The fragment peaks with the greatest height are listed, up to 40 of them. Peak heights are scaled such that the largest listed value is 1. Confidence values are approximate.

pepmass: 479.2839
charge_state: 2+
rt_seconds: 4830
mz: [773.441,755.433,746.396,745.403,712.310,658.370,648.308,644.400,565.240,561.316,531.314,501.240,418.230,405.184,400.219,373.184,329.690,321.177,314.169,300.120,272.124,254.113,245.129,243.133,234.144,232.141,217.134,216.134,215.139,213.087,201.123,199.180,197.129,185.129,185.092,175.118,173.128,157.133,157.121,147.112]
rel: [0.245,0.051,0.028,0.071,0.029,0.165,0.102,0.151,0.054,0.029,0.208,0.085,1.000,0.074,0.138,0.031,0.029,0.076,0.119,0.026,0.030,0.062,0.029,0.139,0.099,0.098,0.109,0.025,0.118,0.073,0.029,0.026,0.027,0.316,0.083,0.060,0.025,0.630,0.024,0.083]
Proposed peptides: {"ALEIIPSSK": "very strong, 99%"}
Mods: none; Molecular formula: C43H76N10O14; Mass error: -1.0 ppm; Intensity explained: 75%; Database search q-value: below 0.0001; Protein: Uncharacterized protein (B9G79_05390, A0A1Z3ND77); Residues: 122-130; Observed mass: 956.553 Da
Peaks accounted for:
- y4, 418.230
- a2, 157.133
- b2, 185.129
- y7, 773.441
- y5, 531.314
- y6, 644.400
- int. LE, 243.133
- y4-H2O, 400.219
- b3, 314.169
- int. LE-CO, 215.139
- y2, 234.144
- y1, 147.112
- int. PS, 185.092
- y3, 321.177
- int. PSS-H2O, 254.113
- y7-H2O, 755.433
- int. PSS, 272.124
- y2-H2O, 216.134

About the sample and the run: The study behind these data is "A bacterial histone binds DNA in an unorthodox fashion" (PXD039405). Recorded for this sample: organism: Bdellovibrio bacteriovorus; material: cells; extract: whole cell extract; method: Q Exactive, HCD, 120 min gradient. Digested with trypsin. Tandem mass spectra were obtained by HCD.